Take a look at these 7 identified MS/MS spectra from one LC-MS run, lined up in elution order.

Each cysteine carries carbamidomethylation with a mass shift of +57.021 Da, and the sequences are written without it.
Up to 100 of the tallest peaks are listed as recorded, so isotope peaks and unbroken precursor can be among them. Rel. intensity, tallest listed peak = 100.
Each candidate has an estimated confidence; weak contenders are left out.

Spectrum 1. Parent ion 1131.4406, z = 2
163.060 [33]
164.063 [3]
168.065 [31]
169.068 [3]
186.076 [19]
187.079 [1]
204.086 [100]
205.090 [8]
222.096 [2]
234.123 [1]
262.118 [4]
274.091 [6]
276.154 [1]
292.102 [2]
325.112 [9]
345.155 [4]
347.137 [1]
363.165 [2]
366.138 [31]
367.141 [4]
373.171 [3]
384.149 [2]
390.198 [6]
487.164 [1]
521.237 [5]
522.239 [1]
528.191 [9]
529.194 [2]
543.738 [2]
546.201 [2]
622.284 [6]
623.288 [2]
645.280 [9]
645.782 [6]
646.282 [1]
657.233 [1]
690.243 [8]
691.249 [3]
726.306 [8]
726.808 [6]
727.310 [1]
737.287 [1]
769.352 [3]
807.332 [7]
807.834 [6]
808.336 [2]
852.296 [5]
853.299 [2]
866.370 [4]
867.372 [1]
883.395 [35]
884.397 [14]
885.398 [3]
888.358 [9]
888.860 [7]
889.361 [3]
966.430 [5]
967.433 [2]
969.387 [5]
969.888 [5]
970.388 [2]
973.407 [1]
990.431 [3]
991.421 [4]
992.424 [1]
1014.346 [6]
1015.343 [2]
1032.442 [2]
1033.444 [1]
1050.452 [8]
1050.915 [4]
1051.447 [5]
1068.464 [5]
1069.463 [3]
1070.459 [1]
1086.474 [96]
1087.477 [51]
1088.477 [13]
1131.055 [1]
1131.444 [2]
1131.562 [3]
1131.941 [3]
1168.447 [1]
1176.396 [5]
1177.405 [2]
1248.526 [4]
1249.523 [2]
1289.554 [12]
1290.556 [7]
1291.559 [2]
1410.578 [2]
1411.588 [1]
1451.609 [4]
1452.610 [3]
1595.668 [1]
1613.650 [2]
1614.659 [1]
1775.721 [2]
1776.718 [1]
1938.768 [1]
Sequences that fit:
* NFTMNEK carrying about 1378 Da of N-glycan of unsettled composition - 90%
Marked peaks: 168.065 HexNAc-2H2O, 169.068 HexNAc-2H2O 13C, 186.076 HexNAc-H2O, 187.079 HexNAc-H2O 13C, 204.086 HexNAc, 205.090 HexNAc 13C, 234.123 a2, 262.118 b2, 276.154 y2, 345.155 b3-H2O, 347.137 internal TMN, 363.165 b3, 366.138 HexHexNAc, 367.141 HexHexNAc 13C, 373.171 y3-NH3, 390.198 y3, 521.237 y4, 522.239 y4 13C, 528.191 Hex2HexNAc, 529.194 Hex2HexNAc 13C, 543.738 Y1++, 622.284 y5, 623.288 y5 13C, 645.280 Y2++, 645.782 Y2++ 13C, 646.282 Y2++ 13C2, 726.306 Y3++, 726.808 Y3++ 13C, 727.310 Y3++ 13C2, 737.287 b6, 769.352 y6, 807.332 Y4++, 807.834 Y4++ 13C, 808.336 Y4++ 13C2, 883.395 Y0, 884.397 Y0 13C, 885.398 Y0 13C2, 888.358 Y5++, 888.860 Y5++ 13C, 889.361 Y5++ 13C2, 1086.474 Y1, 1087.477 Y1 13C, 1088.477 Y1 13C2, 1131.444 parent++, 1131.941 parent++ 13C, 1289.554 Y2, 1290.556 Y2 13C, 1291.559 Y2 13C2, 1451.609 Y3, 1452.610 Y3 13C, 1613.650 Y4, 1614.659 Y4 13C, 1775.721 Y5, 1776.718 Y5 13C

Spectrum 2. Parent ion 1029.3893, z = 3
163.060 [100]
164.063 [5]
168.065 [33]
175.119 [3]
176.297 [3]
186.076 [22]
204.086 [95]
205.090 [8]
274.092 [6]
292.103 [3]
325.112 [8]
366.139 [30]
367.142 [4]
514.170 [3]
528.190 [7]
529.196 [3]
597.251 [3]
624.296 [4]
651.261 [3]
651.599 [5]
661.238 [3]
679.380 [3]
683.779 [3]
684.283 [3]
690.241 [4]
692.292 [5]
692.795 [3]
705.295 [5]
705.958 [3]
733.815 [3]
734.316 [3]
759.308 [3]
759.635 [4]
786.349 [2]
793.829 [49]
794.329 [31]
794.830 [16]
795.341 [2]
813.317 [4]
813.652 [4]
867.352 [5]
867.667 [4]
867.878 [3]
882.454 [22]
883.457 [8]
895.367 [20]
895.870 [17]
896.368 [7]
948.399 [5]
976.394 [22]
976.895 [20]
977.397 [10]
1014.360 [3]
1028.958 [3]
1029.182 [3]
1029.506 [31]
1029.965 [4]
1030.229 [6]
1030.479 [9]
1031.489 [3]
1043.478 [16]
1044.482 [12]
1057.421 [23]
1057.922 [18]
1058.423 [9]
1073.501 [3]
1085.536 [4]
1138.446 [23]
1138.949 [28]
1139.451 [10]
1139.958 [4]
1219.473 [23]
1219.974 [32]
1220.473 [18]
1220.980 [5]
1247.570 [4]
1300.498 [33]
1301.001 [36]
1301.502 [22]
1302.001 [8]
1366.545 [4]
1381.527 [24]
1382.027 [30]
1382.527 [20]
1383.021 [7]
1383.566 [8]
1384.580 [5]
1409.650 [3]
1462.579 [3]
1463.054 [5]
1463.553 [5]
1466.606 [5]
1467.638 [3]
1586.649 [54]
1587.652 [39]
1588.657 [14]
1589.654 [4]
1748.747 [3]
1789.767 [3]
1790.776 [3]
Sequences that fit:
* SECHFFNGTER carrying about 1703 Da of N-glycan of unsettled composition - 90%
Marked peaks: 168.065 HexNAc-2H2O, 175.119 y1, 186.076 HexNAc-H2O, 204.086 HexNAc, 205.090 HexNAc 13C, 366.139 HexHexNAc, 367.142 HexHexNAc 13C, 514.170 b4, 528.190 Hex2HexNAc, 529.196 Hex2HexNAc 13C, 597.251 Y2+++, 651.261 Y3+++, 651.599 Y3+++ 13C, 661.238 b5, 692.292 Y0++, 692.795 Y0++ 13C, 705.295 Y4+++, 759.308 Y5+++, 793.829 Y1++, 794.329 Y1++ 13C, 794.830 Y1++ 13C2, 895.367 Y2++, 895.870 Y2++ 13C, 896.368 Y2++ 13C2, 976.394 Y3++, 976.895 Y3++ 13C, 977.397 Y3++ 13C2, 1057.421 Y4++, 1057.922 Y4++ 13C, 1058.423 Y4++ 13C2, 1138.446 Y5++, 1138.949 Y5++ 13C, 1139.451 Y5++ 13C2, 1139.958 Y5++ 13C3, 1383.566 Y0, 1384.580 Y0 13C, 1586.649 Y1, 1587.652 Y1 13C, 1588.657 Y1 13C2, 1589.654 Y1 13C3

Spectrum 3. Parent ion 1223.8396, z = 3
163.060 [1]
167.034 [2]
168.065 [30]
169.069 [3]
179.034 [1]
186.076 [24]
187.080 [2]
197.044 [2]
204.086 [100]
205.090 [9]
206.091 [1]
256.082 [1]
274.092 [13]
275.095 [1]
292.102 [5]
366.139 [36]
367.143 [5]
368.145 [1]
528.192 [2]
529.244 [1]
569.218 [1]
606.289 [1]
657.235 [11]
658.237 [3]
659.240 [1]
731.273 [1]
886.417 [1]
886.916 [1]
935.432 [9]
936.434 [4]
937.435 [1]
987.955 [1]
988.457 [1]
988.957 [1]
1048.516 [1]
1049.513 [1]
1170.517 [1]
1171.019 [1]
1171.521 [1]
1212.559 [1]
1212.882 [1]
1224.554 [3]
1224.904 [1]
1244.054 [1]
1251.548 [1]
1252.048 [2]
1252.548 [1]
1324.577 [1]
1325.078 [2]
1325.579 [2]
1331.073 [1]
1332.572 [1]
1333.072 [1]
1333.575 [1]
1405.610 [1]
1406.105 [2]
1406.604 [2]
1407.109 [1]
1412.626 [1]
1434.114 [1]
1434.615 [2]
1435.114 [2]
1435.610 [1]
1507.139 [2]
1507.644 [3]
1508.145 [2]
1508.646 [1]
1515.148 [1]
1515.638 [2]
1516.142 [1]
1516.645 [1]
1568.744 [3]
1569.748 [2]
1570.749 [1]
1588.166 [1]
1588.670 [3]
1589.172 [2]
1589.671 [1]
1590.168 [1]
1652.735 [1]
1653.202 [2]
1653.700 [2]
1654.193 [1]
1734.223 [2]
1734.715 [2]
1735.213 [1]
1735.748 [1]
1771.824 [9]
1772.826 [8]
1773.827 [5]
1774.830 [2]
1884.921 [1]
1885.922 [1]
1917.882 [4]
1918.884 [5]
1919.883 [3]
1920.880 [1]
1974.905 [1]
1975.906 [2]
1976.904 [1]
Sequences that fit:
* AFN(+2100.76)STLPTMAQMEK - 90%
Marked peaks: 168.065 HexNAc-2H2O, 169.069 HexNAc-2H2O 13C, 186.076 HexNAc-H2O, 187.080 HexNAc-H2O 13C, 204.086 HexNAc, 205.090 HexNAc 13C, 206.091 HexNAc 13C2, 274.092 NeuAc-H2O, 275.095 NeuAc-H2O 13C, 292.102 NeuAc, 366.139 HexHexNAc, 367.143 HexHexNAc 13C, 368.145 HexHexNAc 13C2, 528.192 Hex2HexNAc, 529.244 internal PTMAQ, 606.289 y5, 657.235 HexHexNAcNeuAc, 658.237 HexHexNAcNeuAc 13C, 659.240 HexHexNAcNeuAc 13C2, 935.432 y8, 936.434 y8 13C, 937.435 y8 13C2, 1048.516 y9, 1049.513 y9 13C, 1405.610 b13-NH3, 1406.604 b13-NH3 13C, 1568.744 Y0, 1569.748 Y0 13C, 1570.749 Y0 13C2, 1771.824 Y1, 1772.826 Y1 13C, 1773.827 Y1 13C2, 1774.830 Y1 13C3, 1917.882 Y1+Fuc, 1918.884 Y1+Fuc 13C, 1919.883 Y1+Fuc 13C2, 1920.880 Y1+Fuc 13C3, 1974.905 Y2, 1975.906 Y2 13C, 1976.904 Y2 13C2

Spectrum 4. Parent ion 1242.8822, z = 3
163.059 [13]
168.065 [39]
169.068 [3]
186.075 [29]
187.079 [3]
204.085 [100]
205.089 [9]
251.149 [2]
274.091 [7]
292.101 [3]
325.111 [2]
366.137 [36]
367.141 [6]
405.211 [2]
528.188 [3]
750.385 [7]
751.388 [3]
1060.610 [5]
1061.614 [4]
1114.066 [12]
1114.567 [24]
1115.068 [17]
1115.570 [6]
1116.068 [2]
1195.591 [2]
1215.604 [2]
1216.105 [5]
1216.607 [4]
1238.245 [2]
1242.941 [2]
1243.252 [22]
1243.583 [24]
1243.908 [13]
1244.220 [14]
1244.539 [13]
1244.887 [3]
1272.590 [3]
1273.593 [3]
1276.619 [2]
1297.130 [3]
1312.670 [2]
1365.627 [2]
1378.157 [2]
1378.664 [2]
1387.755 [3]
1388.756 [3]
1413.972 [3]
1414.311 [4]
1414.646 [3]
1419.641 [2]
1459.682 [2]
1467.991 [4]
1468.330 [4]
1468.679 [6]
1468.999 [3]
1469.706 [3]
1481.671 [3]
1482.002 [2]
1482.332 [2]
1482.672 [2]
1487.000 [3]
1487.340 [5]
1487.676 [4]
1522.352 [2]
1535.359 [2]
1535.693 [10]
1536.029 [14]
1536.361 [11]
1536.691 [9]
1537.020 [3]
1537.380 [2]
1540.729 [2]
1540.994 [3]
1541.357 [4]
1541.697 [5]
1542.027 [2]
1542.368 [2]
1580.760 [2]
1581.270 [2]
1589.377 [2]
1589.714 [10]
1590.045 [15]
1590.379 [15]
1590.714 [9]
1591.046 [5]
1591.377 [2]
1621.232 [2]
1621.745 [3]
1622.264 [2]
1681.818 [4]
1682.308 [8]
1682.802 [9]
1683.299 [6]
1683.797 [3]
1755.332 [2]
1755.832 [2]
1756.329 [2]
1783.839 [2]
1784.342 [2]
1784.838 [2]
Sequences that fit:
* HLNASNPTEPATIIFTAAR, glycosylated (about 1703 Da of glycan, composition uncertain) - 90%
Marked peaks: 168.065 HexNAc-2H2O, 169.068 HexNAc-2H2O 13C, 186.075 HexNAc-H2O, 187.079 HexNAc-H2O 13C, 204.085 HexNAc, 205.089 HexNAc 13C, 251.149 b2, 366.137 HexHexNAc, 367.141 HexHexNAc 13C, 528.188 Hex2HexNAc, 1060.610 y10, 1061.614 y10 13C, 1114.066 Y1++, 1114.567 Y1++ 13C, 1115.068 Y1++ 13C2, 1115.570 Y1++ 13C3, 1215.604 Y2++, 1216.105 Y2++ 13C, 1216.607 Y2++ 13C2, 1387.755 y13, 1388.756 y13 13C

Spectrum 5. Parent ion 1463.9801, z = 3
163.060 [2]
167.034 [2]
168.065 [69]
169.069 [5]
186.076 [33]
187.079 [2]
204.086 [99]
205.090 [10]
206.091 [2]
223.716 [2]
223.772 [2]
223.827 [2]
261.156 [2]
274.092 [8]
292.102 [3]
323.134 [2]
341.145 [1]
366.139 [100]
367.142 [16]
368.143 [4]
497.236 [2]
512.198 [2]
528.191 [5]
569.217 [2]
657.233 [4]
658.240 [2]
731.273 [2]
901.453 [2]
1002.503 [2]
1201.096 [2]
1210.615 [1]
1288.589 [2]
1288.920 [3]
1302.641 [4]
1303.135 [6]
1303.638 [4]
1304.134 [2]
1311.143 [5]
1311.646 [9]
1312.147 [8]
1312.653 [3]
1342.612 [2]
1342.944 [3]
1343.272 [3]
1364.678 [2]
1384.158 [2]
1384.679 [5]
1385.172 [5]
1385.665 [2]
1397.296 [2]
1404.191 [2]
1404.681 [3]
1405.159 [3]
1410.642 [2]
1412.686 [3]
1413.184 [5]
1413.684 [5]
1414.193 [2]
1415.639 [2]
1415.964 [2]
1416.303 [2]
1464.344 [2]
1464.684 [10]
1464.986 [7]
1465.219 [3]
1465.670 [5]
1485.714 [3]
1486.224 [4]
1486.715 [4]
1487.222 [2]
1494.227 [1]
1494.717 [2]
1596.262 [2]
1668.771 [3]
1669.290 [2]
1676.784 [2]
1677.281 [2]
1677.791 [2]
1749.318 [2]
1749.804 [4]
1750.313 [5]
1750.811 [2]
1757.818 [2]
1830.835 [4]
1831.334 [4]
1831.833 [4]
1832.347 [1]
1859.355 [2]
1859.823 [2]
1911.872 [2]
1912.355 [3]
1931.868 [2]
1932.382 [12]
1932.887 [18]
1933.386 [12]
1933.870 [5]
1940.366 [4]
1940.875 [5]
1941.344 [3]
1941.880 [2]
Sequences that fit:
* QTQVGIVQYGENVTHEFNLNK plus an N-glycan near 1972 Da; its composition is open - 90%
Marked peaks: 168.065 HexNAc-2H2O, 169.069 HexNAc-2H2O 13C, 186.076 HexNAc-H2O, 187.079 HexNAc-H2O 13C, 204.086 HexNAc, 205.090 HexNAc 13C, 206.091 HexNAc 13C2, 261.156 y2, 341.145 b3-NH3, 366.139 HexHexNAc, 367.142 HexHexNAc 13C, 368.143 HexHexNAc 13C2, 497.236 b5-NH3, 512.198 HexHexNAcFuc, 528.191 Hex2HexNAc, 901.453 y7, 1002.503 y8, 1311.143 Y1++, 1311.646 Y1++ 13C, 1312.147 Y1++ 13C2, 1312.653 Y1++ 13C3, 1412.686 Y2++, 1413.184 Y2++ 13C, 1413.684 Y2++ 13C2, 1414.193 Y2++ 13C3, 1485.714 Y2+Fuc++, 1486.224 Y2+Fuc++ 13C, 1486.715 Y2+Fuc++ 13C2, 1487.222 Y2+Fuc++ 13C3

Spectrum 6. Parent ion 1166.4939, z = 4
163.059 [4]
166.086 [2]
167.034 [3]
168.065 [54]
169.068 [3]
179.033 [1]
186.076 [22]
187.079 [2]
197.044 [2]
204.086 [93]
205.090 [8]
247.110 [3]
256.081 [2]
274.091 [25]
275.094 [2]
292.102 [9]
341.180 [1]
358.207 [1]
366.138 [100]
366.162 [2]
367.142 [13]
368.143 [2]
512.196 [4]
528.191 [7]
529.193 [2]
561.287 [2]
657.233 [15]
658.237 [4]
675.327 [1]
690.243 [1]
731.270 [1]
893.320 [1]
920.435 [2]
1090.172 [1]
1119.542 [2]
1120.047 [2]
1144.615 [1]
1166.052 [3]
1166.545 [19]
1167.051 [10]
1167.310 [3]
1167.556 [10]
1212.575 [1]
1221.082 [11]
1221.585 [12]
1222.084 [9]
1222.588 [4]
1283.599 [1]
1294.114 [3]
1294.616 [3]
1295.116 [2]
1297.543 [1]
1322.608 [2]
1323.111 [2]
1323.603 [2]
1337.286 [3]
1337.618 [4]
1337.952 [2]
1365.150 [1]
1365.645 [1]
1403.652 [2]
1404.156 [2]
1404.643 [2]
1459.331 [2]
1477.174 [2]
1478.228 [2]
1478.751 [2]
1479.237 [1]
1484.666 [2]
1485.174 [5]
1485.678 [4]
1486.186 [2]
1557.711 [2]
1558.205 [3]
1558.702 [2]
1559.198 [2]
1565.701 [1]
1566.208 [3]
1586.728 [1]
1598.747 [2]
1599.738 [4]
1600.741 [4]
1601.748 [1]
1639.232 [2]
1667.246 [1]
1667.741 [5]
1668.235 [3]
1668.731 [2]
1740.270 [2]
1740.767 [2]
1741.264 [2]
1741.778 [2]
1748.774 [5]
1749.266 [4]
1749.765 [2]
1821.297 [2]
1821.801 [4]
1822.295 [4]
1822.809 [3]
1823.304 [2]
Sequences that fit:
* VM(+15.99)YTTQGGGEAWGISVLNPN(+2424.87)K - 90%
Marked peaks: 168.065 HexNAc-2H2O, 169.068 HexNAc-2H2O 13C, 186.076 HexNAc-H2O, 187.079 HexNAc-H2O 13C, 204.086 HexNAc, 205.090 HexNAc 13C, 247.110 b2, 274.091 NeuAc-H2O, 275.094 NeuAc-H2O 13C, 292.102 NeuAc, 341.180 y3-NH3, 358.207 y3, 366.138 HexHexNAc, 366.162 internal YTT, 367.142 HexHexNAc 13C, 368.143 HexHexNAc 13C2, 512.196 HexHexNAcFuc, 528.191 Hex2HexNAc, 529.193 Hex2HexNAc 13C, 657.233 HexHexNAcNeuAc, 658.237 HexHexNAcNeuAc 13C, 1119.542 Y0++, 1120.047 Y0++ 13C, 1221.082 Y1++, 1221.585 Y1++ 13C, 1222.084 Y1++ 13C2, 1222.588 Y1++ 13C3, 1294.114 Y1+Fuc++, 1294.616 Y1+Fuc++ 13C, 1295.116 Y1+Fuc++ 13C2, 1297.543 b12, 1403.652 Y3++, 1404.156 Y3++ 13C, 1484.666 Y4++, 1485.174 Y4++ 13C, 1485.678 Y4++ 13C2, 1486.186 Y4++ 13C3, 1565.701 Y5++, 1566.208 Y5++ 13C

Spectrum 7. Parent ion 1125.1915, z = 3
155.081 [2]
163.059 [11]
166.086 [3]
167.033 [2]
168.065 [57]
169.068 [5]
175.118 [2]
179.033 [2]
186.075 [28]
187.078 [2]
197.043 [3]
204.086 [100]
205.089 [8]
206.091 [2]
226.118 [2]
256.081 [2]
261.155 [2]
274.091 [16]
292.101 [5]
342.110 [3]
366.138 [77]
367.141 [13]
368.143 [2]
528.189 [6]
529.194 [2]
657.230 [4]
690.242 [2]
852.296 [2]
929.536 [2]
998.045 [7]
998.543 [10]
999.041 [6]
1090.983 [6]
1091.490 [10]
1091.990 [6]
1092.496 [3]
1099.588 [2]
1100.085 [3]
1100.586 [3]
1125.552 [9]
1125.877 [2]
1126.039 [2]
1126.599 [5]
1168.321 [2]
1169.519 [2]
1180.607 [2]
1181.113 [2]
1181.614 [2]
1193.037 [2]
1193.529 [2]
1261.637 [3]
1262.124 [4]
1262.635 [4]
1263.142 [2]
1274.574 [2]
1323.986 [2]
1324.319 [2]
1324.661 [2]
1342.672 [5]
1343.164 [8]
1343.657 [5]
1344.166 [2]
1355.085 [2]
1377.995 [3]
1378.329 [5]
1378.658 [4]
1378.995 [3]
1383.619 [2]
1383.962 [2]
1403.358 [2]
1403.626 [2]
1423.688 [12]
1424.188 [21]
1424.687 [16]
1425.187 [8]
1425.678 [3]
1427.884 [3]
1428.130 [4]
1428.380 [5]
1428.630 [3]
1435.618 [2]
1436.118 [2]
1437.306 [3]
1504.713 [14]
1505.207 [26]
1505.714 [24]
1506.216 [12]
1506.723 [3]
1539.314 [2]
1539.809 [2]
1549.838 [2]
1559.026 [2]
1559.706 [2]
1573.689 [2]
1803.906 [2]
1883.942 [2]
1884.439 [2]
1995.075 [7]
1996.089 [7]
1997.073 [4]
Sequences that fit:
* INNTHALVSLLQNLNK with an N-glycan of about 1582 Da, composition not settled - 90%
Marked peaks: 168.065 HexNAc-2H2O, 169.068 HexNAc-2H2O 13C, 186.075 HexNAc-H2O, 187.078 HexNAc-H2O 13C, 204.086 HexNAc, 205.089 HexNAc 13C, 206.091 HexNAc 13C2, 261.155 y2, 366.138 HexHexNAc, 367.141 HexHexNAc 13C, 368.143 HexHexNAc 13C2, 528.189 Hex2HexNAc, 529.194 Hex2HexNAc 13C, 929.536 y8, 998.045 Y1++, 998.543 Y1++ 13C, 999.041 Y1++ 13C2, 1099.588 Y2++, 1100.085 Y2++ 13C, 1100.586 Y2++ 13C2, 1180.607 Y3++, 1181.113 Y3++ 13C, 1181.614 Y3++ 13C2, 1261.637 Y4++, 1342.672 Y5++, 1343.164 Y5++ 13C, 1343.657 Y5++ 13C2, 1344.166 Y5++ 13C3, 1995.075 Y1, 1996.089 Y1 13C

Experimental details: The peptides come from proteins digested with trypsin. The peptide ions were fragmented by HCD.